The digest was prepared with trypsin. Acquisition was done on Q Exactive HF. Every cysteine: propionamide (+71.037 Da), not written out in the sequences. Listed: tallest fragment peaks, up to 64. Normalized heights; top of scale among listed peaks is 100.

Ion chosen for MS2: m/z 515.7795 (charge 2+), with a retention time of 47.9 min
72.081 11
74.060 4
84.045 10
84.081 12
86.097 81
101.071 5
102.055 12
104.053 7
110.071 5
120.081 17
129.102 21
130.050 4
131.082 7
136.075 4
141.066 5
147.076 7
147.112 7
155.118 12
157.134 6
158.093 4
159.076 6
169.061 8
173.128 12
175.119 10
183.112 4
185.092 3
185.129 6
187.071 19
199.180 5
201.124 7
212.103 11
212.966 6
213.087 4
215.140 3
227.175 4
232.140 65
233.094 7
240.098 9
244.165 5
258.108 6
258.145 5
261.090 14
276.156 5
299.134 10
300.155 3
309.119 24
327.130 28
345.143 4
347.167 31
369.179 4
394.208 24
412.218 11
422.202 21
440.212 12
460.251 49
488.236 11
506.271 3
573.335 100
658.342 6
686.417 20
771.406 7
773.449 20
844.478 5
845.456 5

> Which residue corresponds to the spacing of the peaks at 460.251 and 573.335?
The peaks are 113.084 apart, matching leucine or isoleucine (L/I) with residue mass 113.084.

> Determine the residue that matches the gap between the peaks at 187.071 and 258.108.
The difference is 71.037, which corresponds to alanine (A), residue mass 71.037.

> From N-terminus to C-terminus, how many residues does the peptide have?
It contains 10 residues.

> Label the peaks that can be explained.
175.119 (y1 +R), 232.140 (y2 +G), 347.167 (y3 +D), 460.251 (y4 +L), 573.335 (y5 +L), 686.417 (y6 +I), 773.449 (y7 +S), 187.071 (b2 +EG), 258.108 (b3 +A), 345.143 (b4 +S), 158.093 (y1-NH3), 169.061 (b2-H2O), 240.098 (b3-H2O), 327.130 (b4-H2O), 440.212 (b5-H2O), 102.055 (a1), 159.076 (a2), 173.128 (int(SI-CO)), 183.112 (int(SI-H2O)), 199.180 (int(IL-CO)), 201.124 (int(SI)), 227.175 (int(IL)), 84.045 (imm. E-H2O), 86.097 (imm. L/I)

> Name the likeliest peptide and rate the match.
EGASILLDGR (confidence 0.99)

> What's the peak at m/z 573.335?
m/z 573.335 is due to y5, that is, the last 5 residues (LLDGR), charge 1+.

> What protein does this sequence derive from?
Methylmalonate-semialdehyde/malonate-semialdehyde dehydrogenase [acylating], mitochondrial (ALDH6A1, Q07536), residues 379 to 388.